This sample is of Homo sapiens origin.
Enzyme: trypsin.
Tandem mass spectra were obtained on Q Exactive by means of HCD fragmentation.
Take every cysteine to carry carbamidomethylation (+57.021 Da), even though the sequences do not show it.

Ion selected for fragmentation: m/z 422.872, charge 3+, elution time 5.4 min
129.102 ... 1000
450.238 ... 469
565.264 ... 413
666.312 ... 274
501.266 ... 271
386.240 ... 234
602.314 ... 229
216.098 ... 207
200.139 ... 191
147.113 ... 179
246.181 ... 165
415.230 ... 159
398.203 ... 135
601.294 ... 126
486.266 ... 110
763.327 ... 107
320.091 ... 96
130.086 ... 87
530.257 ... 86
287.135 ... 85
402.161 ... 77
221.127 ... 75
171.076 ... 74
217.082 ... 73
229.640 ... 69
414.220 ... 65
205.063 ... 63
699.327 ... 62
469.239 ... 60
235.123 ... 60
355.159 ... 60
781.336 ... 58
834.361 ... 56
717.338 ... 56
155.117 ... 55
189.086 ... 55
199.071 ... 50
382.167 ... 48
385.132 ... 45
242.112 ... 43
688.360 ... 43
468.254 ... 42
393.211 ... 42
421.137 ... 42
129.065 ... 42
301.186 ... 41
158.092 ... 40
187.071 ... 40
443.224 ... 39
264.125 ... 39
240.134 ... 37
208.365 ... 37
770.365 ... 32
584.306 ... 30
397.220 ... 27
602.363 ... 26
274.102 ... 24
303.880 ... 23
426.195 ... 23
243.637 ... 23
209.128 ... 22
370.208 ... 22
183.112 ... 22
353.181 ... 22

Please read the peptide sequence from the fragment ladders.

From precursor m/z 422.872 and charge 3+, the neutral mass comes to 1265.594 Da.

y series, reading in from the C-terminus, initial value water plus a proton (19.018):
y1 147.113: +128.095 = K
y2 246.181: +99.068 = V
y4 450.238: +204.057 = a gap that may be G + M(+15.99) (this step gives no order)
y5 565.264: +115.026 = D
y6 666.312: +101.048 = T
y7 781.336: +115.024 = D
MH+ exceeds the last y ion by 485.27, corresponding to a gap, not read here

b ladder (N-terminus first), start = proton (1.007):
b2 200.139: +199.132 = a gap that may be A + K (this step gives no order)
b3 301.186: +101.047 = T
b4 415.230: +114.044 = N
b5 486.266: +71.036 = A
b6 601.294: +115.028 = D

That gives [199.132 Da]TNADTD[204.057 Da]VK; these steps do not settle the rest.

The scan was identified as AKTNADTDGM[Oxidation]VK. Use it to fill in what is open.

- AK: calculated 199.132, observed 199.132
- GM[Oxidation]: calculated 204.057, observed 204.057
The peptide's calculated mass is 1265.592 Da.

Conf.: 0.99
Matched peaks: 129.102 [y1-18], 130.086 [y1-17], 147.113 [y1], 183.112 [b2-17], 187.071 [int(AD)], 189.086 [int(DT-28)], 199.071 [int(DT-18)], 200.139 [b2], 205.063 [int(GM[Oxidation])], 216.098 [int(TN)], 217.082 [int(DT)], 235.123 [b5-17^2], 243.637 [b5^2], 246.181 [y2], 274.102 [int(TDG)], 287.135 [int(TNA)], 301.186 [b3], 320.091 [int(DGM[Oxidation])], 382.167 [y7-18^2], 386.240 [y4-64], 397.220 [b4-18], 398.203 [b4-17], 402.161 [int(TNAD)], 415.230 [b4], 421.137 [int(TDGM[Oxidation])], 450.238 [y4], 468.254 [b5-18], 469.239 [b5-17], 486.266 [b5], 501.266 [y5-64], 565.264 [y5], 601.294 [b6], 602.314 [y6-64], 666.312 [y6], 717.338 [y7-64], 763.327 [y7-18], 781.336 [y7], 834.361 [y8-18]